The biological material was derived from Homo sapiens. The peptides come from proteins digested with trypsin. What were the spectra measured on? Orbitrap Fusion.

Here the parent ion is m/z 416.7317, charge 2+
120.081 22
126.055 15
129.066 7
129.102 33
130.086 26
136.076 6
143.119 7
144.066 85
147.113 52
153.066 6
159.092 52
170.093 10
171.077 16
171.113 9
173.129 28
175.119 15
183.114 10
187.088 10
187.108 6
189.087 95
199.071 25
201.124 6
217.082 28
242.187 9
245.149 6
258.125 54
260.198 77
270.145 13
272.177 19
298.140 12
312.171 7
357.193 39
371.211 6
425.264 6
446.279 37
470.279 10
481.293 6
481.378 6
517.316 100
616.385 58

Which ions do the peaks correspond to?
ion	m/z
y1 +K	147.113
y2 +L	260.198
y3 +W	446.279
y4 +A	517.316
y5 +V	616.385
b2 +DT	217.082
y1-H2O	129.102
y1-NH3	130.086
y2-H2O	242.187
b2-H2O	199.071
b3-H2O	298.140
a2	189.087
VA-CO internal	143.119
VA internal	171.113
TV-CO internal	173.129
TV-H2O internal	183.114
TV internal	201.124
AW internal	258.125
VAW internal	357.193
AWL internal	371.211
VAWL internal	470.279
imm. W	159.092

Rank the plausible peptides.
DTVAWLK
Confidence in the match: 0.99